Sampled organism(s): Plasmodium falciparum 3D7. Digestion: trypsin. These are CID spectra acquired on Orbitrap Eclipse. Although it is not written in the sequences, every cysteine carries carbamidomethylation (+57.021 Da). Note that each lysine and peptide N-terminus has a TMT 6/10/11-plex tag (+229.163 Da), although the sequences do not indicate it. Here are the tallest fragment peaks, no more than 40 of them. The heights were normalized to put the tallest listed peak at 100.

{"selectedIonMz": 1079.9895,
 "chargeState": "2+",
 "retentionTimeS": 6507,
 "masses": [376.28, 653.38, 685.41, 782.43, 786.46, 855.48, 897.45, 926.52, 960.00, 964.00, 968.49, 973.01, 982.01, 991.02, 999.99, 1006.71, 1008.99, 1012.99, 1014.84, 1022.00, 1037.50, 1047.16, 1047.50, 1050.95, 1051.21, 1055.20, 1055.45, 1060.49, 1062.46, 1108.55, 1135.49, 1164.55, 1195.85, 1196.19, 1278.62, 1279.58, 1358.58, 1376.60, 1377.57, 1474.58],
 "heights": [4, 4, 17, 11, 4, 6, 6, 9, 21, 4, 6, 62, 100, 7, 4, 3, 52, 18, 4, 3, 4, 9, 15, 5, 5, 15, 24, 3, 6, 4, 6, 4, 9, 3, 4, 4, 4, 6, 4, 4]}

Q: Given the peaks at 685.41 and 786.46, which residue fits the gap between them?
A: Gap of 101.05 observed, consistent with residue mass 101.05 for threonine (T).

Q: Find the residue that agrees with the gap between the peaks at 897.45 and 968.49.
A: The residue mass of alanine (A) is 71.04, which matches the gap of 71.04.

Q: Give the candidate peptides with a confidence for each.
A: LNIDTS[Phospho]AS[Phospho]ADENYK
Est. probability: 98%
Not ruled out: none found

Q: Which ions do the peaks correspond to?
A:
mz,ion
376.28,y1
653.38,y3
685.41,b4
782.43,y4
786.46,b5
855.48,b6-H3PO4
897.45,y5
926.52,b7-H3PO4
968.49,y6
1108.55,y8-H3PO4
1135.49,y7
1164.55,b9-H3PO4
1279.58,b10-H3PO4
1376.60,y10-H3PO4
1474.58,y10

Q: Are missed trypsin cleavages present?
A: None were missed.